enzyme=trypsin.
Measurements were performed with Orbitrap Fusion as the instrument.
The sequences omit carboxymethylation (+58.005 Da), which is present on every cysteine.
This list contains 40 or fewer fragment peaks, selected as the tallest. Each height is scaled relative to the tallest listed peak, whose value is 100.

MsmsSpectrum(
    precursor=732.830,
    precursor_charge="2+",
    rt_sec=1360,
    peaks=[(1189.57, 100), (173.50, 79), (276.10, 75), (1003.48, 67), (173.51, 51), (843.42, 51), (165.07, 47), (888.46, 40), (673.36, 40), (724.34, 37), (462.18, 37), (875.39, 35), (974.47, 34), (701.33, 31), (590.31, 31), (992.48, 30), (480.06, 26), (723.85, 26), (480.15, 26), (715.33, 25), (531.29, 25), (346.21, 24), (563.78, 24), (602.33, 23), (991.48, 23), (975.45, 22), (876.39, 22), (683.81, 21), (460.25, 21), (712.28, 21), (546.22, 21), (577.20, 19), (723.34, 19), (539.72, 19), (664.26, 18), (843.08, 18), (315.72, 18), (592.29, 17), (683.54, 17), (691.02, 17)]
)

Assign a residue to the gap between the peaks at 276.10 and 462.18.
Taking the difference yields 186.08, in agreement with tryptophan (W), residue mass 186.08.

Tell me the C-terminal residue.
It is lysine (K).

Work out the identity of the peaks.
1189.57 y11+, 276.10 b2+, 1003.48 y10+, 888.46 y9+, 673.36 y7+, 462.18 b3+, 531.29 y5+, 346.21 y3+, 602.33 y6+, 460.25 y4+, 577.20 b4+

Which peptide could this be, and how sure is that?
M(+15.99)QWDSQAAANAQK
Probability: 0.99

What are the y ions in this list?
y3, y4, y5, y6, y7, y9, y10 and y11.

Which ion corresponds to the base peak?
Ion y11+ is the peak at m/z 1189.57: the last 11 residues (WDSQAAANAQK), charge 1+.